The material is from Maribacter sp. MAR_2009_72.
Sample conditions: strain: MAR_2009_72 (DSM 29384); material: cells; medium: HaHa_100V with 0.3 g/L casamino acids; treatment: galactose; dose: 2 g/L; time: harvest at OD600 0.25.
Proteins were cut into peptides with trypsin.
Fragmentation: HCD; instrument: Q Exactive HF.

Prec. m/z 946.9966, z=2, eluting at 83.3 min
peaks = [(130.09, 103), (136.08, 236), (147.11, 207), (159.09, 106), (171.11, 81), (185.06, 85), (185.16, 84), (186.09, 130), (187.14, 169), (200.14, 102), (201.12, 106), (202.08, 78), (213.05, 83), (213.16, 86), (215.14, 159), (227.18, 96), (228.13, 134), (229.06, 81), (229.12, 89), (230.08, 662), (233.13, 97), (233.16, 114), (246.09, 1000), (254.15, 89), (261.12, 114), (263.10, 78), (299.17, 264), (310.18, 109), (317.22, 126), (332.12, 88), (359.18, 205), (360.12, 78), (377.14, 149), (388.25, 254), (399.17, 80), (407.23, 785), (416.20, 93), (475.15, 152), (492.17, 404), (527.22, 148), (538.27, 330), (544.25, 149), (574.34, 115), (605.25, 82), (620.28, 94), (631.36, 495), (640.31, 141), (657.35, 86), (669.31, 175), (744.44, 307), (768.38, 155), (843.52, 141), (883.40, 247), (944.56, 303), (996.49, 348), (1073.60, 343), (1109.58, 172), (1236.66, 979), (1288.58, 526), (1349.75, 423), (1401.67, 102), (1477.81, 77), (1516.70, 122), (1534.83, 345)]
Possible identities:
1. MNIGQIYETVLGWAGLK (confidence 0.99)
Modified residues: none
Error: -4.2 ppm
Explained intensity: 55%
Bond coverage: 14 of 16
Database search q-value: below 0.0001
Precursor neutral mass: 1891.979 Da
Residues the ladder does not order: M1-N2, G15-L16
Labelled peaks: b2 = 246.09 | y11 = 1236.66 | y6 = 631.36 | y12 = 1349.75 | y14 = 1534.83 | y10 = 1073.60 | y7 = 744.44 | y9 = 944.56 | internal IGQ = 299.17 | y4 = 388.25 | imm. Y = 136.08 | y1 = 147.11 | b3 = 359.18 | b5 = 544.25 | b5-NH3 = 527.22 | y8 = 843.52 | b6-NH3 = 640.31 | internal NI = 228.13 | internal GQ = 186.09 | y3 = 317.22 | y5 = 574.34 | imm. W = 159.09 | internal TV = 201.12 | y1-NH3 = 130.09 | internal NI-CO = 200.14 | b4 = 416.20 | internal VL = 213.16 | internal VL-CO = 185.16 | internal IG = 171.11 | b2-NH3 = 229.06 | b4-NH3 = 399.17 | y13 = 1477.81